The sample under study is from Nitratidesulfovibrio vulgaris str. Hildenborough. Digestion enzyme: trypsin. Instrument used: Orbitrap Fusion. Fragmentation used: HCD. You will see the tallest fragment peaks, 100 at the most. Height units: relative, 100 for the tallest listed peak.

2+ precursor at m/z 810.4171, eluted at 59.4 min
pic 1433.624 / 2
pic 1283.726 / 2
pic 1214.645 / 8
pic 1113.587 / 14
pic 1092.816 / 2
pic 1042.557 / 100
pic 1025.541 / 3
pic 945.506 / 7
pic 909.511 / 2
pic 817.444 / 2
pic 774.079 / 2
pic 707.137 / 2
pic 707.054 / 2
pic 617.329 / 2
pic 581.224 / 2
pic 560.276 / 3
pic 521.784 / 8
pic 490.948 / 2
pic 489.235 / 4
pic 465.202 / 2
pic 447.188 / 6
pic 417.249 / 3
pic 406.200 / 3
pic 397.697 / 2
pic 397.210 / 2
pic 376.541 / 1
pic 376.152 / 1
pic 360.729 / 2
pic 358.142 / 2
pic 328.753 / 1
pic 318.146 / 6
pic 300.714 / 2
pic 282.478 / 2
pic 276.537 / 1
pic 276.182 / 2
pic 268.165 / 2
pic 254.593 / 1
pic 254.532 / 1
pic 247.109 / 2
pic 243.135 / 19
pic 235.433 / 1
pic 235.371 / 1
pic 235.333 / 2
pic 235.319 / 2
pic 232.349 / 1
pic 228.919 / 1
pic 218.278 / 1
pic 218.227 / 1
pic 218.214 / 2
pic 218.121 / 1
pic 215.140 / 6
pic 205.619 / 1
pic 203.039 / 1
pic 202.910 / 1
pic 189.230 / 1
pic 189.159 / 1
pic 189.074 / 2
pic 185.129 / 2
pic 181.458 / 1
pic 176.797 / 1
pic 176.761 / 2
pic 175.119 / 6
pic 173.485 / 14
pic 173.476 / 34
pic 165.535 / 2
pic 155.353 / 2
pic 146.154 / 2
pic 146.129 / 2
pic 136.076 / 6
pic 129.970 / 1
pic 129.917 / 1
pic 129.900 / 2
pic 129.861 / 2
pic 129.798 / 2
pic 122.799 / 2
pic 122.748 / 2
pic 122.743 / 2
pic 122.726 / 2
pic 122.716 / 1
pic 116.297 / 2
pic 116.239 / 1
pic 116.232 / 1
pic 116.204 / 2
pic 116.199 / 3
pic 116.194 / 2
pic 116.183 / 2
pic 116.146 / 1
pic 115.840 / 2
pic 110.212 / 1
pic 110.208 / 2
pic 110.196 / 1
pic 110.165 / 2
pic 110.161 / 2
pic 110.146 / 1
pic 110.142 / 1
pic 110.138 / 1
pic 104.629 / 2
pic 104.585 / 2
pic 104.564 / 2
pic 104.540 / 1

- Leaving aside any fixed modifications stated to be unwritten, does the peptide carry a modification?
  No modification to report.

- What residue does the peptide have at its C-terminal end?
  Residue: arginine (R).

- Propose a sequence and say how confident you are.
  {"LEYTAPGATVAELER": 0.99}

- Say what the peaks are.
  * 136.08 = Y immonium
* 175.12 = y1
* 215.14 = a2
* 243.14 = b2
* 406.20 = b3
* 417.25 = y3
* 465.20 = int(EYTA)
* 489.24 = b4-H2O
* 521.78 = y10++
* 560.28 = b5-H2O
* 617.33 = y5
* 817.44 = y7
* 945.51 = y9
* 1025.54 = y10-NH3
* 1042.56 = y10
* 1113.59 = y11
* 1214.65 = y12